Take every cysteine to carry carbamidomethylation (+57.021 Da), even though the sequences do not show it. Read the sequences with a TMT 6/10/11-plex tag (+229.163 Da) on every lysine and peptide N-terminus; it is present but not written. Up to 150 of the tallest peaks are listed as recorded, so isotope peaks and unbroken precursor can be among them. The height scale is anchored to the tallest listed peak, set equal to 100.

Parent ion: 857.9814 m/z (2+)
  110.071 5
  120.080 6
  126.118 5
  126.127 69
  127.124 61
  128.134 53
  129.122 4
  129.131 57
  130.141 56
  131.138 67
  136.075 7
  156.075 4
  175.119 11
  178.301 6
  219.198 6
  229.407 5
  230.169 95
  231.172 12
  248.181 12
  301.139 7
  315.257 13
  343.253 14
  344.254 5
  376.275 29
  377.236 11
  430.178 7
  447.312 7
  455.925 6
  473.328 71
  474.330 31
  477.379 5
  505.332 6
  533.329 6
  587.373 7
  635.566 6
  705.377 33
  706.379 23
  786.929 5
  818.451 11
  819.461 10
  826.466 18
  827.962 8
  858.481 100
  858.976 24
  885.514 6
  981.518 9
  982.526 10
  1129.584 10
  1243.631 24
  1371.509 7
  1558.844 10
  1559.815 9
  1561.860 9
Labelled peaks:
- 376.275: y1+ +K
- 473.328: y2+ +P
- 587.373: y3+ +N
- 343.253: b1+ +L
- 533.329: b2+ +W(+3.99)
- 705.377: b4+ +GD
- 818.451: b5+ +I
- 981.518: b6+ +Y
- 315.257: a1+
- 505.332: a2+
- 120.080: imm(F)
- 136.075: imm(Y)
- 230.169: cleaved tag
- 126.118: tag reporter
- 126.127: tag reporter
- 127.124: tag reporter
- 128.134: tag reporter
- 129.131: tag reporter
- 130.141: tag reporter
- 131.138: tag reporter
- 231.172: cleaved tag iso1
- 344.254: b1+ iso1
- 474.330: y2+ iso1
- 706.379: b4+ iso1
- 819.461: b5+ iso1
- 982.526: b6+ iso1
Rank 1: LW(+3.99)GDIYFNPK
Match probability: 90%
Modified residues: oxidation to kynurenine on W2
Formula: C77[13C]8H125N15[15N]2O20
Precursor error: -0.8 ppm
Matched intensity: 70%
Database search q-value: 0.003
Precursor neutral mass: 1713.948 Da

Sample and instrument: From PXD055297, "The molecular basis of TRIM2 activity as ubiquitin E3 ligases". Organisms in this study: Homo sapiens and Mus musculus. Recorded for this sample: method: TMT isobaric labelling, high pH reversed-phase fractionation, nanoLC-MS/MS DDA; fraction: fraction 7. Digestion protease: trypsin. Frag. method: HCD.